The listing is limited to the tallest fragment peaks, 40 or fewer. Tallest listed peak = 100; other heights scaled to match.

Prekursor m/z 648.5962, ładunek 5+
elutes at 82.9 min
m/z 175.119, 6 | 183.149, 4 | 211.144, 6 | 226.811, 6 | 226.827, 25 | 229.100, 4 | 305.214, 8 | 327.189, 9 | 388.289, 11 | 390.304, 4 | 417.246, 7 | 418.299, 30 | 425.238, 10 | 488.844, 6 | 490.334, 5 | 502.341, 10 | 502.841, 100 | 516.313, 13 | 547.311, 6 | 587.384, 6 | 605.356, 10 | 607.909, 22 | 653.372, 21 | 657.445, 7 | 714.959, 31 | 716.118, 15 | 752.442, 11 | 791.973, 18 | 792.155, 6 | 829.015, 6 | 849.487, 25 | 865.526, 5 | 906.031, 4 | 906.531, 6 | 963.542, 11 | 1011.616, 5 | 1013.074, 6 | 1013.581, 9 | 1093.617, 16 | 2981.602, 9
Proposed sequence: (+304.21)-LPGK(+304.21)PLVDIN(+0.98)GK(+304.21)PMIVHVLER
Confidence: firm, 99%
Modified residues: a TMTpro tag on the N-terminus, a TMTpro tag on K4, deamidation on N10 and a TMTpro tag on K12
Monoisotopic mass: 3237.9457 Da
Precursor error: -0.3 ppm
Explained intensity: 86%
Backbone bonds with an ion: 14 of 20
Order not fixed by the main ion series: P2-K4, P5-L6, G11-K12, P13-M14, L19-E20
Peak labels:
- 175.119: y1
- 417.246: y3
- 516.313: y4
- 653.372: y5
- 327.189: y5²⁺
- 752.442: y6
- 865.526: y7
- 1093.617: y9
- 547.311: y9²⁺
- 791.973: y11²⁺
- 849.487: y12²⁺
- 906.031: y13²⁺
- 963.542: y14²⁺
- 1013.074: y15²⁺
- 418.299: b1
- 502.841: b4²⁺
- 607.909: b6²⁺
- 657.445: b7²⁺
- 714.959: b8²⁺
- 829.015: b10²⁺
- 716.118: b12³⁺
- 792.155: b14³⁺
- 390.304: a1
- 183.149: PL-CO internal
- 211.144: PL internal
- 229.100: PM internal
- 425.238: PLVD internal
- 490.334: GK(+304.21) internal
- 587.384: PGK(+304.21) internal
- 605.356: N(+0.98)GK(+304.21) internal
- 305.214: cleaved tag
- 906.531: y13²⁺ iso1
- 1013.581: y15²⁺ iso1

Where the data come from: Digestion protease: trypsin. Instrument: Orbitrap Fusion Lumos.